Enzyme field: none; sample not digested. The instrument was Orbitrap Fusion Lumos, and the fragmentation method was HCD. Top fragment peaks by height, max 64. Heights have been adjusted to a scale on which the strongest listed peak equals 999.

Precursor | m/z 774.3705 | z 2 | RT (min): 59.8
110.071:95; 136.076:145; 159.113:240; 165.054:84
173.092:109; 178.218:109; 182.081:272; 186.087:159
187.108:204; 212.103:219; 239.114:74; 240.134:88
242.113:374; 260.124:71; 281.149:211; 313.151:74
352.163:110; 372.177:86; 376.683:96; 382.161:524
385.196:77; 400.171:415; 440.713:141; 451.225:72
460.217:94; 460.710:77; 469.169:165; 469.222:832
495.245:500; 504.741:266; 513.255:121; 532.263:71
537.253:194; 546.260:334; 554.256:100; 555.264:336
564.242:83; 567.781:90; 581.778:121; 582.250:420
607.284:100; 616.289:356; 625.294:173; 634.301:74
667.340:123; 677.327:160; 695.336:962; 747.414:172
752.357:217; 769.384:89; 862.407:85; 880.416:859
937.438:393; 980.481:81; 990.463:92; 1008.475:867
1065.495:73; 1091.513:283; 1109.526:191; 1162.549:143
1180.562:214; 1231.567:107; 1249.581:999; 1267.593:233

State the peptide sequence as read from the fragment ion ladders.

At charge 2+, a precursor m/z of 774.3705 gives a neutral mass of 1546.726 Da.

b-ion ladder, read starting at the N-terminus, from a single proton (1.007):
b2 239.114: +238.107 = a gap, perhaps H + T
b4 469.169: +230.055 = perhaps D + D
b5 582.250: +113.081 = L/I
b6 695.336: +113.086 = L/I
b7 752.357: +57.021 = G
b8 880.416: +128.059 = Q
b9 937.438: +57.022 = G
b10 1008.475: +71.037 = A
b11 1109.526: +101.051 = T
b12 1180.562: +71.036 = A
b13 1267.593: +87.031 = S
Delta mass, final b ion to full peptide (MH+ minus water): 262.13 = a gap, perhaps V + Y

These singly charged ions give only part of the sequence: {238.107}{230.055}LLGQGATAS{262.13}. Each L may be isoleucine.

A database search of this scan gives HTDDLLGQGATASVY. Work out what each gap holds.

The gap of 238.107 is HT, calculated 238.107.
The gap of 230.055 is DD, calculated 230.054.
The gap of 262.13 is VY, calculated 262.132.
Whole peptide: calculated 1546.726 Da, measured 1546.726.

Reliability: confident, 99%
Ion assignments: 182.081 -> y1+ | 281.149 -> y2+ | 239.114 -> b2+ | 469.169 -> b4+ | 582.250 -> b5+ | 695.336 -> b6+ | 752.357 -> b7+ | 376.683 -> b7++ | 880.416 -> b8+ | 440.713 -> b8++ | 937.438 -> b9+ | 469.222 -> b9++ | 1008.475 -> b10+ | 504.741 -> b10++ | 1109.526 -> b11+ | 555.264 -> b11++ | 1180.562 -> b12+ | 1267.593 -> b13+ | 634.301 -> b13++ | 564.242 -> b5-H2O+ | 677.327 -> b6-H2O+ | 862.407 -> b8-H2O+ | 460.217 -> b9-H2O++ | 460.710 -> b9-NH3++ | 990.463 -> b10-H2O+ | 1091.513 -> b11-H2O+ | 546.260 -> b11-H2O++ | 1162.549 -> b12-H2O+ | 581.778 -> b12-H2O++ | 1249.581 -> b13-H2O+ | 625.294 -> b13-H2O++ | 554.256 -> a5+ | 667.340 -> a6+ | 980.481 -> a10+ | 159.113 -> internal SV-CO | 173.092 -> internal AT | 186.087 -> internal GQ | 187.108 -> internal SV | 242.113 -> internal TAS-H2O | 260.124 -> internal TAS | 110.071 -> imm(H) | 136.076 -> imm(Y)